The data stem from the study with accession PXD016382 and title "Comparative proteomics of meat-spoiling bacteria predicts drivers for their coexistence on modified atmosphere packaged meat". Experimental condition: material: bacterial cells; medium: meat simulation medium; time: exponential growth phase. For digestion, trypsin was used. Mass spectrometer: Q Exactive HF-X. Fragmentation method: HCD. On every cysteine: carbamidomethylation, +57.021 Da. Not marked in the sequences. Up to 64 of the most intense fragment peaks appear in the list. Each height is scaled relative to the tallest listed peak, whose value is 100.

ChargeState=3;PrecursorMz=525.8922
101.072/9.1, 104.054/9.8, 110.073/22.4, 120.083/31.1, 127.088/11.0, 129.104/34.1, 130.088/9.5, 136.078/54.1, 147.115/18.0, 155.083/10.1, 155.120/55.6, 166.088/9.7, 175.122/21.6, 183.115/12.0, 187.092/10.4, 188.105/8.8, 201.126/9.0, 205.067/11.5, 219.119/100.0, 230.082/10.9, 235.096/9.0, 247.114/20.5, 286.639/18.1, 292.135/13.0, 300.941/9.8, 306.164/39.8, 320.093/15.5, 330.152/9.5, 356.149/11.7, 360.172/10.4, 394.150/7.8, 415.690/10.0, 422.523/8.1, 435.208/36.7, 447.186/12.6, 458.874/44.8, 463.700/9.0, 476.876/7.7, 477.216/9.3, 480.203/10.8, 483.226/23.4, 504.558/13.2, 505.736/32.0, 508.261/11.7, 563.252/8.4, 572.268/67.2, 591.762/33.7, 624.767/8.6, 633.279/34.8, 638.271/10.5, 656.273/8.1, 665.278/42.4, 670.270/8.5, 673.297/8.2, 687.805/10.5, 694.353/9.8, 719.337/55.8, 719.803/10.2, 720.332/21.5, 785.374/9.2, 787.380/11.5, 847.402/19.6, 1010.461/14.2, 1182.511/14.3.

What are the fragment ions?
175.122 [y1] | 306.164 [y2] | 435.208 [y3] | 572.268 [y4] | 286.639 [y4 2+] | 719.337 [y5] | 360.172 [y5 2+] | 847.402 [y6] | 1010.461 [y7] | 505.736 [y7 2+] | 563.252 [y8 2+] | 1182.511 [y9] | 591.762 [y9 2+] | 665.278 [y10 2+] | 476.876 [y11 3+] | 247.114 [b2] | 394.150 [b3] | 415.690 [y6-NH3 2+] | 633.279 [y10-CH4SO 2+] | 656.273 [y10-H2O 2+] | 183.115 [b2-CH4SO] | 330.152 [b3-CH4SO] | 219.119 [a2] | 504.558 [prec-CH4SO 3+] | 205.067 [int M(ox)G] | 292.135 [int YQ] | 320.093 [int M(ox)GD] | 101.072 [immonium Q] | 104.054 [immonium M] | 110.073 [immonium H] | 120.083 [immonium F] | 136.078 [immonium Y]

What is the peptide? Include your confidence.
M(ox)VM(ox)GDYQFHEMR
How sure: firm, 99%